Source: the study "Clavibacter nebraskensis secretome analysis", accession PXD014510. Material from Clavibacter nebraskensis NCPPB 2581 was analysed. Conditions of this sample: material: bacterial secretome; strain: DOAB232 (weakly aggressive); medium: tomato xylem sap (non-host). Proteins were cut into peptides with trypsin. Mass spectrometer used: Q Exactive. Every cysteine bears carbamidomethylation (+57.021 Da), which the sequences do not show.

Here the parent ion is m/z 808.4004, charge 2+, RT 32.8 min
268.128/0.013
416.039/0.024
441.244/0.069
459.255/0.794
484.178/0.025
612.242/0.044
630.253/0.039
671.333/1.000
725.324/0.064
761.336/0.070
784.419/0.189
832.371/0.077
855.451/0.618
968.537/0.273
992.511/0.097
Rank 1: SSGSGGSGAIAIPDPGSAK
P(correct): 90%
Could also be: none found
Calculated monoisotopic mass: 1614.7849 Da
Precursor error: +0.8 ppm
Share of listed intensity explained: 92%
Precursor neutral mass: 1614.786 Da
Order not fixed by the main ion series: S1-A9, P13-D14, P15-K19
Peak assignments:
- y5-H2O, 441.244
- y5, 459.255
- b9-H2O, 630.253
- y7, 671.333
- b10, 761.336
- y8, 784.419
- b11, 832.371
- y9, 855.451
- y10, 968.537